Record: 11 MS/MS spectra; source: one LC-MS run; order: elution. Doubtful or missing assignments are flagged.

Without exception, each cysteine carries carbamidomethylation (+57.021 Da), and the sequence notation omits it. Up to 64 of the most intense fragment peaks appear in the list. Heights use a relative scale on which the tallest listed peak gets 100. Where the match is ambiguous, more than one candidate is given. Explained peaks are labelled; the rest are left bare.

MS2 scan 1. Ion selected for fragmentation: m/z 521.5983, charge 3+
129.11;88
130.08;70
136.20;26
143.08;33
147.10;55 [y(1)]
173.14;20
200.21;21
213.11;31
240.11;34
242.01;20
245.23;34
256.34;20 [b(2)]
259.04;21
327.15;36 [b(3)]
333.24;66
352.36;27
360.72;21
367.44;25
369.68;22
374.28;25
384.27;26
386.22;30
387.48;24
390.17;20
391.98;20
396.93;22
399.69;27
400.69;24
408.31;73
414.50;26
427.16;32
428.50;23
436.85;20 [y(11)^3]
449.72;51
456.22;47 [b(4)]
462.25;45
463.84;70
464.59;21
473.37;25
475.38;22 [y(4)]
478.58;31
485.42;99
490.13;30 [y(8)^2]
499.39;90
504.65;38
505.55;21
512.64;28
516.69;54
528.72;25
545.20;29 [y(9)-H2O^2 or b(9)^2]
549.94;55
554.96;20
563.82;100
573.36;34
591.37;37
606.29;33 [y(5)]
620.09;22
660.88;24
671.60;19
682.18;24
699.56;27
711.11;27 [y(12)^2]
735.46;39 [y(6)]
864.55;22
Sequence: K(+14.02)LAEKDEEMEQAK
Probability correct: 0.85
Elemental formula: C65H111N17O25S | Calculated mass: 1561.7658 Da | Cleavages seen: 9 of 12 | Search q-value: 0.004 | Observed mass: 1561.773 Da

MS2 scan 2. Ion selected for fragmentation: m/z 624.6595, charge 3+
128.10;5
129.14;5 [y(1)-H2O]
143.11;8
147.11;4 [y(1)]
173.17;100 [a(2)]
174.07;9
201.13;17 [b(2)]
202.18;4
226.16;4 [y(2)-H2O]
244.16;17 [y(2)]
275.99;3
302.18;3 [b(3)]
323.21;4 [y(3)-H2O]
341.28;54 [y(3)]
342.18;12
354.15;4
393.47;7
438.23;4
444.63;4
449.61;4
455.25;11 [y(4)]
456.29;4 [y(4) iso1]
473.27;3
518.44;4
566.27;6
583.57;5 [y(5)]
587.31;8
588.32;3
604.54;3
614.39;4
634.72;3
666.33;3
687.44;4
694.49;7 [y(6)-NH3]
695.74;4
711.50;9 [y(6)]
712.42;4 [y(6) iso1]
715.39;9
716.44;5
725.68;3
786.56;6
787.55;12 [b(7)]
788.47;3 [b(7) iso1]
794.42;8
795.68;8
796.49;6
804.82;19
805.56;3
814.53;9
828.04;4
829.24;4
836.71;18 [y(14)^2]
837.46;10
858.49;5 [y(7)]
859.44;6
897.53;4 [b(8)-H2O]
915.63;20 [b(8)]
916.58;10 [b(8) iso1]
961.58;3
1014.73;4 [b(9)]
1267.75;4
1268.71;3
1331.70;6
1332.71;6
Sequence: TVTVK(+14.02)EDQVM(+15.99)QQNPPK
Probability correct: 0.65
Lower-ranked matches: TVTVKED(+14.02)QVM(+15.99)QQNPPK - 0.15; TVTVKE(+14.02)DQVM(+15.99)QQNPPK - 0.10
These differ only in where the modification sits.
Observed mass: 1870.957 Da

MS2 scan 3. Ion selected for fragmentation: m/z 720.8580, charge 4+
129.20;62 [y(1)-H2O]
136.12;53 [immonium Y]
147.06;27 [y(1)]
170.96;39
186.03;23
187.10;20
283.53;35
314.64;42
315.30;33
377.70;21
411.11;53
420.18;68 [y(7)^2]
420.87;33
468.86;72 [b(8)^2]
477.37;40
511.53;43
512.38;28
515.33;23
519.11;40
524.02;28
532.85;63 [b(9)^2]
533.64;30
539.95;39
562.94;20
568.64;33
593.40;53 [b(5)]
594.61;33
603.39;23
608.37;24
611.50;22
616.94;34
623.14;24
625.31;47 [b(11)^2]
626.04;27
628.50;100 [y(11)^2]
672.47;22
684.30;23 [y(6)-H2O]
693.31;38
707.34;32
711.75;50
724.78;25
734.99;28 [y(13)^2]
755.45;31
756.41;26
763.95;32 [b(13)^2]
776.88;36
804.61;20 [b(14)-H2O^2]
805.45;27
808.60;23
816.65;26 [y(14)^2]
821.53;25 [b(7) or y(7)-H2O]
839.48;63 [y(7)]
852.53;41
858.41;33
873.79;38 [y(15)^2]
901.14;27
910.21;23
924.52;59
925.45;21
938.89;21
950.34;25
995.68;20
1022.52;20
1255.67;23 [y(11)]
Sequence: IRDAHLDDQANYNVSLTN(+0.98)HRGENVK
Probability correct: 0.95
Elemental formula: C120H190N40O43 | Calculated mass: 2879.3910 Da | Cleavages seen: 10 of 24 | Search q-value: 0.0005 | Observed mass: 2879.403 Da

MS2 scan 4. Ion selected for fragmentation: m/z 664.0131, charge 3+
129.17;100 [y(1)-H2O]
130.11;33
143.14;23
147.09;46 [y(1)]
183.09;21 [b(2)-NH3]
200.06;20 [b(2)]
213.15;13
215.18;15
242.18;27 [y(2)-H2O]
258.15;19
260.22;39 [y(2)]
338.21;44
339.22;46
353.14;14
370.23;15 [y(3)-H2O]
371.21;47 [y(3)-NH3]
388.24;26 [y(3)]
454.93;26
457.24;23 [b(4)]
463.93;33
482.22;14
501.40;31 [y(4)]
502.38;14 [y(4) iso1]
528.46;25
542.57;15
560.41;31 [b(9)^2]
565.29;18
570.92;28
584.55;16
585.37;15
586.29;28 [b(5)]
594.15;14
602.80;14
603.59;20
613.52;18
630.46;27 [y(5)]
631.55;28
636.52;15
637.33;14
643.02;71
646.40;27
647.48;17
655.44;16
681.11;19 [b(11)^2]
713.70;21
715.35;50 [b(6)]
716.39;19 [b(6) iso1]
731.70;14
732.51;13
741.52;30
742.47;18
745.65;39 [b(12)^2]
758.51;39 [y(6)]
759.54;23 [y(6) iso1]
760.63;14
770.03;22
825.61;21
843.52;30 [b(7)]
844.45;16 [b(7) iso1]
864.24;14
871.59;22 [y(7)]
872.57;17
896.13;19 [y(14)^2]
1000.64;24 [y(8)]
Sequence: AQK(+14.02)DEEKM(+15.99)EIQEIQLK
Probability correct: 0.70
Lower-ranked matches: AQKD(+14.02)EEKM(+15.99)EIQEIQLK - 0.15
These differ only in where the modification sits.
Observed mass: 1989.017 Da

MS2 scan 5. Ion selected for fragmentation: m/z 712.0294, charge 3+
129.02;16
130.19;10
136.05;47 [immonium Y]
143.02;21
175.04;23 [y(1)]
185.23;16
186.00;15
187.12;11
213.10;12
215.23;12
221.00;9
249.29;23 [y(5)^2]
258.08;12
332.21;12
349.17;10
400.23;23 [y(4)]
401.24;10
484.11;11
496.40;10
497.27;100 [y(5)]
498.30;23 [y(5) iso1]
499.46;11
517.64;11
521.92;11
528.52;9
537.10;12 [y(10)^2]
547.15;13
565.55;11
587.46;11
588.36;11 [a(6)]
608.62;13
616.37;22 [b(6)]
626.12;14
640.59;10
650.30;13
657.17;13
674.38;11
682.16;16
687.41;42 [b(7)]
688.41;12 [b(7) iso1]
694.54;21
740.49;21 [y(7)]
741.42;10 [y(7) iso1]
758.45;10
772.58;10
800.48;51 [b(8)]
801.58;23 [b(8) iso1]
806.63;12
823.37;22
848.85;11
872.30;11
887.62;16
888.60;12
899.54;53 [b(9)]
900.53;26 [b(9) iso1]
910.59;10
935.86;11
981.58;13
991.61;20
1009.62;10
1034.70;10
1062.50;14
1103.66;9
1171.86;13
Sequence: DATSK(+14.02)VALVYGQM(+15.99)NEPPGAR
Probability correct: 0.85
Elemental formula: C91H148N26O31S | Calculated mass: 2133.0525 Da | Cleavages seen: 9 of 19 | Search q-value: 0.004 | Observed mass: 2133.066 Da

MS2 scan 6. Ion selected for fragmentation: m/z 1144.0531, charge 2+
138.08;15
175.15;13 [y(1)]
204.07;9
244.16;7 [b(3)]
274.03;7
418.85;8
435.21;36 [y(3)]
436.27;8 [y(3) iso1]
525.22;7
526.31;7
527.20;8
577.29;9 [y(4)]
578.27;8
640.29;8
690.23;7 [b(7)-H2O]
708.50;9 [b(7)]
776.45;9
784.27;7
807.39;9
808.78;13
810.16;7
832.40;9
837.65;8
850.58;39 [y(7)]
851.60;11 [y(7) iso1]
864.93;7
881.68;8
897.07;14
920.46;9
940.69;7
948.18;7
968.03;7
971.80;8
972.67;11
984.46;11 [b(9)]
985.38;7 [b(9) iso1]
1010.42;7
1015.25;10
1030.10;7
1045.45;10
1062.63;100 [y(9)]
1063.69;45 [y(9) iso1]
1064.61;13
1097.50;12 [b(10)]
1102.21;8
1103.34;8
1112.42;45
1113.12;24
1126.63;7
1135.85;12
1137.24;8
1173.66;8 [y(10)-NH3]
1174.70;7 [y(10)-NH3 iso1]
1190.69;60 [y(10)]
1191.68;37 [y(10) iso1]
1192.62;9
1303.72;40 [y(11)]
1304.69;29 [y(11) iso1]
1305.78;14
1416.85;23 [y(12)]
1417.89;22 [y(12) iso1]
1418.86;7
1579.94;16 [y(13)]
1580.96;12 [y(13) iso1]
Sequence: GGETSEM(+15.99)YLIQPDSSVK(+14.02)PYR
Probability correct: 0.90
Elemental formula: C99H155N25O35S | Calculated mass: 2286.0838 Da | Cleavages seen: 10 of 19 | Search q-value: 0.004 | Observed mass: 2286.092 Da

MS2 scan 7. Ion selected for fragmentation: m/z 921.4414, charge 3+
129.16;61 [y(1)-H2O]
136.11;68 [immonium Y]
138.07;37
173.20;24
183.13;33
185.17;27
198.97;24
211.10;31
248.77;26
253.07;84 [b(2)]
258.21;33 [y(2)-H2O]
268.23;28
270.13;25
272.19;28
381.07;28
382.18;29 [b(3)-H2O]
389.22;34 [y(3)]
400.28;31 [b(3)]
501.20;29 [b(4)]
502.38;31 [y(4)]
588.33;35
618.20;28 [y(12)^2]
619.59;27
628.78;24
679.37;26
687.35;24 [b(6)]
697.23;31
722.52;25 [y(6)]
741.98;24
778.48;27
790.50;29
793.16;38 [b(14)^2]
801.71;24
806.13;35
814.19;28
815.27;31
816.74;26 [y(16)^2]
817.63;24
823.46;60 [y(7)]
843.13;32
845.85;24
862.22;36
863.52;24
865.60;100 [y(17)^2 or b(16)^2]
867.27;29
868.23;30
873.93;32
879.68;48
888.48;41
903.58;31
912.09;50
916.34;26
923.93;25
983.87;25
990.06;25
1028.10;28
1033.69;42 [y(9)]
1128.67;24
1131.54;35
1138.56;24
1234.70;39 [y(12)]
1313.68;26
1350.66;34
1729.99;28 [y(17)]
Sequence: DHM(+15.99)TVSW(+31.99)KPPADDGGSPITGYLLEK
Probability correct: 0.85
Elemental formula: C121H184N30O42S | Calculated mass: 2761.2905 Da | Cleavages seen: 13 of 24 | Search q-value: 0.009 | Observed mass: 2761.302 Da

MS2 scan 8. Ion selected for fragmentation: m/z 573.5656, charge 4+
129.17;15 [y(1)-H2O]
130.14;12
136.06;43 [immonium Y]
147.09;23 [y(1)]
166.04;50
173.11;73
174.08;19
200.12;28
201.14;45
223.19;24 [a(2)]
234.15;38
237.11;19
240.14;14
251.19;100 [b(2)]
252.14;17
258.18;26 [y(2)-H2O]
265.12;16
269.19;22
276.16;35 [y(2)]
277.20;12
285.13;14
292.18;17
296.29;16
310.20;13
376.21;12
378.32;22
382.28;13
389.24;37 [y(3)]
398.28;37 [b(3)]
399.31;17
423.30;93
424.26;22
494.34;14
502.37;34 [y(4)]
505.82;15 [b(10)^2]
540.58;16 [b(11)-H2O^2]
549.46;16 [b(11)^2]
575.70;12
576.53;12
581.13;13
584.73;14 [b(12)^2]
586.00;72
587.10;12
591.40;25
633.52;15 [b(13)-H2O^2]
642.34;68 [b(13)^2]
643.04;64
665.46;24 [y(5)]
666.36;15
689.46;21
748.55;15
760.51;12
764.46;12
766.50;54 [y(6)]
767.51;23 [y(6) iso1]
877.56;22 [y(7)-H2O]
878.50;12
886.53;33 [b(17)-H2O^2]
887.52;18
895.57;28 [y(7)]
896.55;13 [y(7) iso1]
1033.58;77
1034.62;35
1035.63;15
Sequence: IHFGATGK(+14.02)LASADIETYLLEK
Probability correct: 0.80
Observed mass: 2290.233 Da

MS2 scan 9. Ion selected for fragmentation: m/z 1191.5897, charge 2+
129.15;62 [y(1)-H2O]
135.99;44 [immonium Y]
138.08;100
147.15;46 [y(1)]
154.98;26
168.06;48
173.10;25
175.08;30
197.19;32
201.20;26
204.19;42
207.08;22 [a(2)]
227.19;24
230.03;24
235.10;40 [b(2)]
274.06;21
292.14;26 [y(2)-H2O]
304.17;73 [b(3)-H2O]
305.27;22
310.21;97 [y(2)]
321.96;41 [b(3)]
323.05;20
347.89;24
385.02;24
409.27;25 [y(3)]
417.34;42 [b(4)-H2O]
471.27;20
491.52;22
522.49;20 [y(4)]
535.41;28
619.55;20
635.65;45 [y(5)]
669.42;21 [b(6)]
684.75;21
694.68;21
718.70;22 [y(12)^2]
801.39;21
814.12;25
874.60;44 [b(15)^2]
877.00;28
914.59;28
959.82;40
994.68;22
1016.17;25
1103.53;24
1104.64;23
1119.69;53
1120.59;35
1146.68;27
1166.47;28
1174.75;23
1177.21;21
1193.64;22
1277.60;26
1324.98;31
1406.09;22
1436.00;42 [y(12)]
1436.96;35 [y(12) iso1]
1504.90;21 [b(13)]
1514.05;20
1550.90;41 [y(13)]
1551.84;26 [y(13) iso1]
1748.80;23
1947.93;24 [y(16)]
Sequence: AYSLFSYN(+0.98)TQGRDNELLVYK
Probability correct: 0.75
Lower-ranked matches: AYSLFSYNTQGRDN(+0.98)ELLVYK - 0.10; AYSLFSYNTQ(+0.98)GRDNELLVYK - 0.10
These differ only in where the modification sits.
Observed mass: 2381.165 Da

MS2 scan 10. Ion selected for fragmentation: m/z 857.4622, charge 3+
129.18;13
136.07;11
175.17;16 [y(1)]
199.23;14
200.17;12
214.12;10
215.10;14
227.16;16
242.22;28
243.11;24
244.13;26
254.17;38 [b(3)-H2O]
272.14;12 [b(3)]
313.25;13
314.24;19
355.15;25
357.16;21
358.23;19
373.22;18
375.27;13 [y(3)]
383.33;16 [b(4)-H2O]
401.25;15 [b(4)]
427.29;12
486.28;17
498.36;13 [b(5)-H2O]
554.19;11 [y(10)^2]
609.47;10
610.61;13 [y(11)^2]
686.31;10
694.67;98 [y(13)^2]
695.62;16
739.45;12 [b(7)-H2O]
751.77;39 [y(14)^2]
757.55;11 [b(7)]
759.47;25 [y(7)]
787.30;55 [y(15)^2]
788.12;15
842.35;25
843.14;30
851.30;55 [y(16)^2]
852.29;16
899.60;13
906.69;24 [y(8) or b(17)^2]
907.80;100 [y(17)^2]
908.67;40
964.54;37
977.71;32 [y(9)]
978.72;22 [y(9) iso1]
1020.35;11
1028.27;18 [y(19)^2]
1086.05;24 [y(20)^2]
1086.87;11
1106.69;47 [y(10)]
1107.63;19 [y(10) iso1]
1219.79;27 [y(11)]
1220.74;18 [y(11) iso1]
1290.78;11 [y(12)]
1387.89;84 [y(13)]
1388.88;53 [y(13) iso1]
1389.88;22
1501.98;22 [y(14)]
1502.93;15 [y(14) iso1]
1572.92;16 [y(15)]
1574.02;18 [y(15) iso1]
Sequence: GTLEDQIIQANPALEAFGNAK(+14.02)TVR
Probability correct: 0.80
Observed mass: 2569.365 Da

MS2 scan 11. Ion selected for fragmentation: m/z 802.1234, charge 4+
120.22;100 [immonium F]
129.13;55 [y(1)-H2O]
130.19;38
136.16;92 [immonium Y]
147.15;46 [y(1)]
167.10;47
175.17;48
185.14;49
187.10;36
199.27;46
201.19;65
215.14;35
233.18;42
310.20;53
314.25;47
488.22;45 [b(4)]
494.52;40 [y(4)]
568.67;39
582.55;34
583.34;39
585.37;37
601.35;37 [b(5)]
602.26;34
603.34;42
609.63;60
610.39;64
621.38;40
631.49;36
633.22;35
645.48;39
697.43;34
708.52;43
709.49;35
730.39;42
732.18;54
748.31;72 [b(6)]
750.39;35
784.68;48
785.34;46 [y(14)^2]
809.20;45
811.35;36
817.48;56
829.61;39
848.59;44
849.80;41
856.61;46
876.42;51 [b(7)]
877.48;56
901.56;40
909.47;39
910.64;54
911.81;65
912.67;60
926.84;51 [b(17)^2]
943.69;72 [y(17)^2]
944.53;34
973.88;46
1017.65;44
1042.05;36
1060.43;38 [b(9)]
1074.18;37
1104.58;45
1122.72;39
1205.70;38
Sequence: CPETLFQPSFIGMESAGIHETTYN(+0.98)SIM(+15.99)K
Probability correct: 0.75
Observed mass: 3204.464 Da

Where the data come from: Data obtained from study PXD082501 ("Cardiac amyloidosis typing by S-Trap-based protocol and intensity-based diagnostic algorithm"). organism=Homo sapiens. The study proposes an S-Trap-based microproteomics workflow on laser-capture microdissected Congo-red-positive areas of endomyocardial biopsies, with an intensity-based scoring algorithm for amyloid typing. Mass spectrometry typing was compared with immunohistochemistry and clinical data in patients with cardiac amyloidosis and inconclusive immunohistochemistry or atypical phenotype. Sample details: material: endomyocardial biopsy, amyloid-rich microdissected area; clinical group: cardiac amyloidosis; extract: S-Trap tryptic digest. The digest was prepared with trypsin. Spectra from Orbitrap Fusion, fragmentation method HCD. Fragment tolerance: 0.5 m/z.